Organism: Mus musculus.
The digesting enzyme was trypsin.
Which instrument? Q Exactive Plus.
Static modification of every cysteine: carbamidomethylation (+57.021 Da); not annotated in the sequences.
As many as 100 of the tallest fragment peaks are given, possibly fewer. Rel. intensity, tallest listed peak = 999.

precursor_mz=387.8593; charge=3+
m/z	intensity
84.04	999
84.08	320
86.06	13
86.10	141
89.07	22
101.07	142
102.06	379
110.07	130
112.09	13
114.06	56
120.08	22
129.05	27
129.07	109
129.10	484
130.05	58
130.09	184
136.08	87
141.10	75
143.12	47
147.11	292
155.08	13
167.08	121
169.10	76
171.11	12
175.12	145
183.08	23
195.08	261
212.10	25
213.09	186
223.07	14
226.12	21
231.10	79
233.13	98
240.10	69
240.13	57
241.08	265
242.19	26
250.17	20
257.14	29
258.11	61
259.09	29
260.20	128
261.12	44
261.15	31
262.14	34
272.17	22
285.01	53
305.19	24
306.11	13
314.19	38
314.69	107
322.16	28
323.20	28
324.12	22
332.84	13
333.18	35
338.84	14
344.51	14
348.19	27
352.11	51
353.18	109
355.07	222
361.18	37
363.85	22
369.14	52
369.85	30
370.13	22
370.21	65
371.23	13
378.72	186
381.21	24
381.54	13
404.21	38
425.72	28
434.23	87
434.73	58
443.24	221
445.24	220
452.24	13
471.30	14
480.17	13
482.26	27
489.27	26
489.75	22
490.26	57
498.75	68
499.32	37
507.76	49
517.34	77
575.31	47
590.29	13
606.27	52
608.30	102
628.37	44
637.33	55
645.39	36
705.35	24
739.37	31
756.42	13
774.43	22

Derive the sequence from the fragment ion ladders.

Given a precursor m/z of 387.8593 and a charge of 3+, the neutral mass equals 1160.556 Da.

In the y series, reading runs from the C-terminus and begins at water plus a proton (19.018):
y1 147.11: +128.09 = K
y2 260.20: +113.09 = L/I
y4 517.34: +257.14 = a gap (could be E + K, or R + T, in either order)
y5 645.39: +128.05 = Q
y6 774.43: +129.04 = E
Last y -> MH+ (whole peptide): 387.13 = an open gap

Putting the steps together: (387.13 Da)EQ(257.14 Da)LK. This is not a full sequence. L is written for L/I.

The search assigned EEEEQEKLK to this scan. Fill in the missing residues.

- EEE: calculated 387.128, observed 387.13
- EK: calculated 257.138, observed 257.14
Calculated mass 1160.556 Da; observed 1160.556 Da.

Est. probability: 99%
Ions assigned:
- 84.04: E-H2O immonium
- 84.08: K-NH3 immonium
- 86.10: L/I immonium
- 101.07: Q immonium
- 102.06: a1
- 129.10: y1-H2O
- 130.09: y1-NH3
- 147.11: y1
- 231.10: a2
- 241.08: b2-H2O
- 242.19: y2-H2O
- 250.17: y4-H2O^2
- 259.09: b2
- 260.20: y2
- 314.19: y5-H2O^2
- 314.69: y5-NH3^2
- 323.20: y5^2
- 370.13: b3-H2O
- 371.23: internal EKL
- 378.72: y6-H2O^2
- 443.24: y7-H2O^2
- 452.24: y7^2
- 499.32: y4-H2O
- 507.76: y8-H2O^2
- 517.34: y4
- 628.37: y5-NH3
- 645.39: y5
- 756.42: y6-H2O
- 774.43: y6
Likely also present: APYPSNK [z=2] - b2 169.10, y2 261.15, y3 348.19, y4 445.24, y5 608.30, y6 705.35